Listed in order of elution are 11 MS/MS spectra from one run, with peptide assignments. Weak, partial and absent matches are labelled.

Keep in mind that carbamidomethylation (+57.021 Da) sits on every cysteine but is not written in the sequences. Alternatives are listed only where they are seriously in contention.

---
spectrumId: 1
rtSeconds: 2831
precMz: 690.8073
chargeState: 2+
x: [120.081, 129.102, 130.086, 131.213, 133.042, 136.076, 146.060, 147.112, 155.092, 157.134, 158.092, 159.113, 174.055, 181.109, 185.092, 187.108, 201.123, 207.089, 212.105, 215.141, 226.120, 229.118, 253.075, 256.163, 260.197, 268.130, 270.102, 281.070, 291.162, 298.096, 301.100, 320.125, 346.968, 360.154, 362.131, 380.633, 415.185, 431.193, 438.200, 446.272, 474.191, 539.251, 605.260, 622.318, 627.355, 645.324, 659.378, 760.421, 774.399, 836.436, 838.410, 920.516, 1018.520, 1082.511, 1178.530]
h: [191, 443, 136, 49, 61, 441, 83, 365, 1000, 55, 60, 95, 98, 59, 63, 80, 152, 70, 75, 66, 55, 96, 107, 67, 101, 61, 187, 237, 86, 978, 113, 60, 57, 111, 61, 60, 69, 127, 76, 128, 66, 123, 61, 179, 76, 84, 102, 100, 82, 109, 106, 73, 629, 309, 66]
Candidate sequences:
#1 HCPFDALTM[Oxidation]GSK with an M+1 precursor (99%)
Monoisotopic mass: 1378.6010 Da
Bonds covered: 5 of 11
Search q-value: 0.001
Precursor neutral mass: 1379.600 Da (M+1 peak)
Interpreted peaks: 298.10 b2; 1018.52 y10-CH4SO; 129.10 y1-H2O; 147.11 y1; 1082.51 y10; 120.08 imm. F; 270.10 a2; 130.09 y1-NH3; 431.19 internal PFDA; 539.25 y5; 360.15 internal PFD; 291.16 y3; 645.32 internal PFDALT; 774.40 y8-CH4SO; 438.20 y4; 133.04 imm. C(cam)

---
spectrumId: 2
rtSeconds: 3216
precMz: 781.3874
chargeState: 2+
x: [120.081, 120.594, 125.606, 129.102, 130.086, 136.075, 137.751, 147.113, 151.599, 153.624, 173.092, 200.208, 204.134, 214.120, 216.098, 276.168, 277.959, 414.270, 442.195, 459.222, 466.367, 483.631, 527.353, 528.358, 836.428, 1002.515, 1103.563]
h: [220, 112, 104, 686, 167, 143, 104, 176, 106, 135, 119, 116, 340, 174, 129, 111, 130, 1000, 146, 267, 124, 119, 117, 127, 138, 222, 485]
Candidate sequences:
#1 SGTNVTGTSDDLPIGK (90%)
Monoisotopic mass: 1560.7631 Da
Bonds covered: 6 of 15
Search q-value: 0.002
Precursor neutral mass: 1560.760 Da
Interpreted peaks: 414.27 y4; 129.10 y1-H2O; 1103.56 y11; 204.13 y2; 459.22 b5; 1002.52 y10; 147.11 y1; 214.12 internal NV; 130.09 y1-NH3; 442.20 b5-NH3; 216.10 internal TN; 527.35 y5

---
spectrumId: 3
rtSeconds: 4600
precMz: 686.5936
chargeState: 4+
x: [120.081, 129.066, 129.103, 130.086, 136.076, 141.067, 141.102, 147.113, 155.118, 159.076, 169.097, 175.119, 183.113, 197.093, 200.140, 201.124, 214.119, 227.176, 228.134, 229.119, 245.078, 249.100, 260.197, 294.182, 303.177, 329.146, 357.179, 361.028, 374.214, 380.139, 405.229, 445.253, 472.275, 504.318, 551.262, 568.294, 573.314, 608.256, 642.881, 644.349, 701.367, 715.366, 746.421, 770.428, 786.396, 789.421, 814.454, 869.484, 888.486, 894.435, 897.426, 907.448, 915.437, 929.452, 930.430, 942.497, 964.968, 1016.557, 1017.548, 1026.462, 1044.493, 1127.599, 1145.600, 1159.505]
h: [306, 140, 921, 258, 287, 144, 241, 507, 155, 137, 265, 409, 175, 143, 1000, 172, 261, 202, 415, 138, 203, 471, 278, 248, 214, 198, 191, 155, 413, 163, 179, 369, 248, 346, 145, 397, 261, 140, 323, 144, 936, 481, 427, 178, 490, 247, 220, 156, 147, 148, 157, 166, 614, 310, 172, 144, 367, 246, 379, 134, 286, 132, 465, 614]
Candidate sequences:
#1 VRTEFIPVESEHSSMGAAIGAQAAGAR with an M+1 precursor (90%)
Monoisotopic mass: 2741.3555 Da
Bonds covered: 10 of 26
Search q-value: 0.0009
Precursor neutral mass: 2742.345 Da (M+1 peak)
Interpreted peaks: 701.37 y8; 746.42 b6; 374.21 y4; 175.12 y1; 445.25 y5; 964.97 b18(2+); 929.45 b17(2+); 120.08 b2-NH3(2+); 573.31 y6; 814.45 y9; 303.18 y3; 644.35 y7

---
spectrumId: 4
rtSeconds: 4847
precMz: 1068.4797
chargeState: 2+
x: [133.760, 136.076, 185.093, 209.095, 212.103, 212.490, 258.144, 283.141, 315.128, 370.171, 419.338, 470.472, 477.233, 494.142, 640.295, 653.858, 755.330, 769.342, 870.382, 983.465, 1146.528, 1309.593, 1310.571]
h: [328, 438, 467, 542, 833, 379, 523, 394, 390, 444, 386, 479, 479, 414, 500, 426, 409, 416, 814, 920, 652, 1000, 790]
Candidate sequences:
#1 SPNANENVYYLTEYSNEK with an M+1 precursor (85%)
#2 SPNANEN[Deamidated]VYYLTEYSNEK (5%)
#3 SPNAN[Deamidated]ENVYYLTEYSNEK (5%)
The 1 Da shift has two readings: isotope or deamidation.
Monoisotopic mass: 2133.9491 Da
Bonds covered: 9 of 17
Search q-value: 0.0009
Precursor neutral mass: 2134.945 Da (M+1 peak)
Interpreted peaks for the first candidate: 1309.59 y10; 983.47 y8; 212.10 internal PN; 870.38 y7; 1146.53 y9; 258.14 y2-H2O; 640.30 y5; 477.23 y4; 185.09 b2; 370.17 b4; 136.08 imm. Y; 769.34 y6; 283.14 internal PNA; 315.13 internal ANE

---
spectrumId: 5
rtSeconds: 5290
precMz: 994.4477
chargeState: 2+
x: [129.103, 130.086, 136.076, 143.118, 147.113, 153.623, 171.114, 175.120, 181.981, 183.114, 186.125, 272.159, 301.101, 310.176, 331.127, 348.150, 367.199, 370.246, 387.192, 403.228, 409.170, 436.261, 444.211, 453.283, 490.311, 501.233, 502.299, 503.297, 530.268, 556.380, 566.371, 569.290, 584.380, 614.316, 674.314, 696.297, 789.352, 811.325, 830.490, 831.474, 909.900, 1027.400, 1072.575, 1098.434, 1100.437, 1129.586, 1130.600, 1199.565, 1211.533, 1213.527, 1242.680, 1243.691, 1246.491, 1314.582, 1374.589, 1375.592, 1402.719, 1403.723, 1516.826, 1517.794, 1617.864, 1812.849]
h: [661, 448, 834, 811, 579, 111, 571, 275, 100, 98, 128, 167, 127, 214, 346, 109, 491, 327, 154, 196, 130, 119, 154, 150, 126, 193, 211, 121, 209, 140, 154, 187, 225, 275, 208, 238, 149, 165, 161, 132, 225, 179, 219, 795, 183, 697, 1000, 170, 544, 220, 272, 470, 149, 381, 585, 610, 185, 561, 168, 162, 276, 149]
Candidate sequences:
#1 AVTDNLYIATDDGSYGYK, carrying a sodium ion in place of a proton (+21.982 Da) at an undetermined site (90%)
Precursor neutral mass: 1986.881 Da
Interpreted peaks: 136.08 imm. Y; 143.12 a2; 1098.43 y10; 129.10 y1-H2O; 1375.59 y12 iso1; 1374.59 y12; 147.11 y1; 171.11 b2; 1211.53 y11; 367.20 y3; 130.09 y1-NH3; 1314.58 b12; 331.13 internal TDN; 614.32 b6; 310.18 y2; 530.27 y4; 674.31 y6; 501.23 b5; 1027.40 y9; 1199.57 b11; 272.16 b3; 444.21 internal TDNL; 387.19 b4; 789.35 y7

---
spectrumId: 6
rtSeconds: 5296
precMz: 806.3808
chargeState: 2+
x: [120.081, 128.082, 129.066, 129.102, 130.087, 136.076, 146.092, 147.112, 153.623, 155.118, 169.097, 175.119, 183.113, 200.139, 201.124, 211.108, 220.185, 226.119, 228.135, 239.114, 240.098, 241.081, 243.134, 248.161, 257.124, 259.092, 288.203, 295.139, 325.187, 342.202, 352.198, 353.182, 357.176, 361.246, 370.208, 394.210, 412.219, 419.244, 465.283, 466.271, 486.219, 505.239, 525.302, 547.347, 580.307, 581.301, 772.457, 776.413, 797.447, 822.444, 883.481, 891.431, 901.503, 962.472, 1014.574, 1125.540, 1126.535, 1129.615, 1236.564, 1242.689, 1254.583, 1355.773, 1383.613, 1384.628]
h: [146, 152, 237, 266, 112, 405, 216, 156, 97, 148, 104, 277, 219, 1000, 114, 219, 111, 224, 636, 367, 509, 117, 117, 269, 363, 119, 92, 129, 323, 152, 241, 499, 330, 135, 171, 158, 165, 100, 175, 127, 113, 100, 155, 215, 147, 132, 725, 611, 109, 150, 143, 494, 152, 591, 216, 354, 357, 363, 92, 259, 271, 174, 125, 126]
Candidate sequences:
#1 NLEEYADGSVNMIR with an M+1 precursor (99%)
Monoisotopic mass: 1609.7406 Da
Bonds covered: 9 of 13
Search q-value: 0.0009
Precursor neutral mass: 1610.747 Da (M+1 peak)
Interpreted peaks: 200.14 a2; 228.14 b2; 776.41 y7; 962.47 y9; 891.43 y8; 136.08 imm. Y; 1126.54 y10 iso1; 1125.54 y10; 357.18 b3; 175.12 y1; 1254.58 y11; 211.11 b2-NH3; 1383.61 y12; 486.22 b4; 419.24 y3; 288.20 y2; 1236.56 y11-H2O

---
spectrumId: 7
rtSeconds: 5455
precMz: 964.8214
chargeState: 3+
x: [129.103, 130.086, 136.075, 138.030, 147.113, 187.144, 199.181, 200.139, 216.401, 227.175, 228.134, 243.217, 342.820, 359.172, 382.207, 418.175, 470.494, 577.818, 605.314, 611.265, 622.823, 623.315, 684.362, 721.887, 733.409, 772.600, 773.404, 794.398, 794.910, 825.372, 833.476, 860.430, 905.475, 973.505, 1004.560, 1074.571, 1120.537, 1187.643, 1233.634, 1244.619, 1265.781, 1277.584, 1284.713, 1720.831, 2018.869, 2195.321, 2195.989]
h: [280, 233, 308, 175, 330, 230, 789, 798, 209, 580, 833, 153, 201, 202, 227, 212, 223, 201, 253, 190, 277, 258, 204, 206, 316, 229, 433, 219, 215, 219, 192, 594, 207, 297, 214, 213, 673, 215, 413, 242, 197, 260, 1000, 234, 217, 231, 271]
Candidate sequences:
#1 LILQDHLNHCITEAINTGDKSELEK with an M+1 precursor (90%)
Monoisotopic mass: 2890.4495 Da
Bonds covered: 9 of 24
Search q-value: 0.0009
Precursor neutral mass: 2891.442 Da (M+1 peak)
Interpreted peaks: 199.18 a2; 1120.54 y10; 227.18 b2; 1233.63 y11; 147.11 y1; 733.41 y6; 129.10 y1-H2O; 622.82 b10(2+); 605.31 y5; 1244.62 b10; 130.09 y1-NH3; 794.40 b13(2+); 833.48 b7

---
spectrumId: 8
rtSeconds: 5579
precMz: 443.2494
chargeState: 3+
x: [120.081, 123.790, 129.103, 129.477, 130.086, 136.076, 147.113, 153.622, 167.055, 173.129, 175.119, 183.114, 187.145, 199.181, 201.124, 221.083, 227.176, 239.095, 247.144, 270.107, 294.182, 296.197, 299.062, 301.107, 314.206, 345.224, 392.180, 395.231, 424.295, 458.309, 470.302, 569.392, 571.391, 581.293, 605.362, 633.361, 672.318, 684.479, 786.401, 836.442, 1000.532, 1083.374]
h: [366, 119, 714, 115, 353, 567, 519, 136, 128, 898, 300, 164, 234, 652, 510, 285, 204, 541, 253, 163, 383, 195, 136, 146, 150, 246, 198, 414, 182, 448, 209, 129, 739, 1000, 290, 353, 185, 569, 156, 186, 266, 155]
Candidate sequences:
#1 KIIDYIADTFK with an M+1 precursor (99%)
Monoisotopic mass: 1325.7231 Da
Bonds covered: 6 of 10
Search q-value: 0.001
Precursor neutral mass: 1326.726 Da (M+1 peak)
Interpreted peaks: 581.29 y5; 129.10 y1-H2O; 136.08 imm. Y; 147.11 y1; 395.23 y3; 294.18 y2; 120.08 imm. F; 130.09 y1-NH3; 633.36 b5; 605.36 a5; 470.30 b4; 392.18 internal IDY

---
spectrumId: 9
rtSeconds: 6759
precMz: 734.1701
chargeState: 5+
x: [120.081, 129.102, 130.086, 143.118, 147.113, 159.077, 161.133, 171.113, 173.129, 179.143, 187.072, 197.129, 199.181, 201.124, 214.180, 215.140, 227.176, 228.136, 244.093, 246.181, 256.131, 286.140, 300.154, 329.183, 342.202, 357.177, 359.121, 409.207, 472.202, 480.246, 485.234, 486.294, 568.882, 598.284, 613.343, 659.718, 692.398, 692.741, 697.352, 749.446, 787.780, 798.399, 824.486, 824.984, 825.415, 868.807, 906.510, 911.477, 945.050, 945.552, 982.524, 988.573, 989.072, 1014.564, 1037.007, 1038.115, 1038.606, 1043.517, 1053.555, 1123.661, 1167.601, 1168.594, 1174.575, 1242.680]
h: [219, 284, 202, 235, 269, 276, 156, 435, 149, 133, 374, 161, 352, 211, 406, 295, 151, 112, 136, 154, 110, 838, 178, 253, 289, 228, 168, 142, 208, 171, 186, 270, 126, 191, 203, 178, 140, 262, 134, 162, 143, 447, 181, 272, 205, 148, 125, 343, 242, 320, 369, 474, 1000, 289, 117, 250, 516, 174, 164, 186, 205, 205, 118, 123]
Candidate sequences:
#1 ELTTAIISTVTEEGFPHAM[Oxidation]PVHLMFAPDHSTIR with an M+2 precursor (45%)
#2 ELTTAIISTVTEEGFPHAMPVHLM[Oxidation]FAPDHSTIR with an M+2 precursor (10%)
#3 none of these (45%)
These differ only in where the modification sits.
Precursor neutral mass: 3665.814 Da (M+2 peak)
Interpreted peaks for the first candidate: 215.14 a2; 120.08 imm. F; 825.42 y7; 613.34 y5; 1043.52 y9; 1174.58 y10; 1037.01 y18(2+)

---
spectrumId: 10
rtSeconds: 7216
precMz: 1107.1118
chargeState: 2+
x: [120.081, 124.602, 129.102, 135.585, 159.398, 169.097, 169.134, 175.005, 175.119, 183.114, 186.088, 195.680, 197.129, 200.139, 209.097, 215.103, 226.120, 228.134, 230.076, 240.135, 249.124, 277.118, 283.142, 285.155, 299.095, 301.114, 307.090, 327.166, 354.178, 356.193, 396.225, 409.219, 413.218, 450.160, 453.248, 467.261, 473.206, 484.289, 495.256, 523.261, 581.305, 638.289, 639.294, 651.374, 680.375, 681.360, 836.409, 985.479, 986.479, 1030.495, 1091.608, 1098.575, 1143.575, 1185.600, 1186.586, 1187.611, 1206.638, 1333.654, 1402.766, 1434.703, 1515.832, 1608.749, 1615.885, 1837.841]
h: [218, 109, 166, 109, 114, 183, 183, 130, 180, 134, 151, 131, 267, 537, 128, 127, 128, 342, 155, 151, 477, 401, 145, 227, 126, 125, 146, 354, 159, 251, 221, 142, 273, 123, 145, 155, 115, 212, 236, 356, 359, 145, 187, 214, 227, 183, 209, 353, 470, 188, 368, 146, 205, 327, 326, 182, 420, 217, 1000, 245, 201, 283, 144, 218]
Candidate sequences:
#1 NIQGVSVIPVN[Deamidated]NLNVYDLLK (80%)
#2 none of these (20%)
Precursor neutral mass: 2212.209 Da
Interpreted peaks: 1402.77 y12; 200.14 a2; 1206.64 y10; 1091.61 y9; 581.31 b6-H2O; 228.13 b2; 413.22 b4; 356.19 b3; 495.26 b5-NH3; 680.38 b7-H2O; 285.16 internal QGV; 651.37 y5; 1515.83 y13; 681.36 b7-NH3; 129.10 y1-H2O

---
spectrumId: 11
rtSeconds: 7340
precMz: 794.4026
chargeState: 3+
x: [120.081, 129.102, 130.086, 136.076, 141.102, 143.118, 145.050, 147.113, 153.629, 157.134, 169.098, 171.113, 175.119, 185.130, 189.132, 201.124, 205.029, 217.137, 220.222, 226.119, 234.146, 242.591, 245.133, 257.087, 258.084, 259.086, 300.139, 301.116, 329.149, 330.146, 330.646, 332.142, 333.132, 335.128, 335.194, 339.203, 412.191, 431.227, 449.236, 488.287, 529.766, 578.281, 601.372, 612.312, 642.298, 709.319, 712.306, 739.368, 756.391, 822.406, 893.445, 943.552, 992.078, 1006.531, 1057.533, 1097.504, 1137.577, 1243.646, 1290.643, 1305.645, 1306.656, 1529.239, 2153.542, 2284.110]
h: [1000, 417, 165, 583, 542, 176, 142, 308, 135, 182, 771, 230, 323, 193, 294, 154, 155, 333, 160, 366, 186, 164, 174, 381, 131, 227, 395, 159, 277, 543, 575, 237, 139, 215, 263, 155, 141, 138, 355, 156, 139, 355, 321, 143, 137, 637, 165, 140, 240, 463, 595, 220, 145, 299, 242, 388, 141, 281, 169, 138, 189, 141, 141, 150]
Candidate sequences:
#1 LGSGNLDVFATPAMIALMENTSK with an M+1 precursor (99%)
Monoisotopic mass: 2379.1814 Da
Bonds covered: 14 of 22
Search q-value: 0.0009
Precursor neutral mass: 2380.186 Da (M+1 peak)
Interpreted peaks: 120.08 imm. F; 709.32 y6; 893.45 y8; 822.41 y7; 129.10 y1-H2O; 300.14 internal PAM; 449.24 y4; 578.28 y5; 147.11 y1; 1006.53 y9; 1243.65 b13; 335.19 y3; 1057.53 b11-H2O; 756.39 b8; 171.11 b2; 1306.66 y12 iso1; 234.15 y2; 143.12 a2; 130.09 y1-NH3; 1137.58 y10; 739.37 y14(2+); 431.23 y4-H2O; 1305.65 y12

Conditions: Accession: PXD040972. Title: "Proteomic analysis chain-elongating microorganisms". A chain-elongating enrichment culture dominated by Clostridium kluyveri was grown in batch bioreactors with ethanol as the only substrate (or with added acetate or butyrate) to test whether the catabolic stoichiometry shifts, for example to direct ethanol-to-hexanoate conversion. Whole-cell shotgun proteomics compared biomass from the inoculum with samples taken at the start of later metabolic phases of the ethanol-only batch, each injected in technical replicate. Sample details: organism: Clostridium kluyveri-dominated enrichment culture; material: cell pellet; medium: mineral medium. The proteins underwent trypsin digestion. The peptide ions were fragmented by HCD; the mass spectrometer was Q Exactive.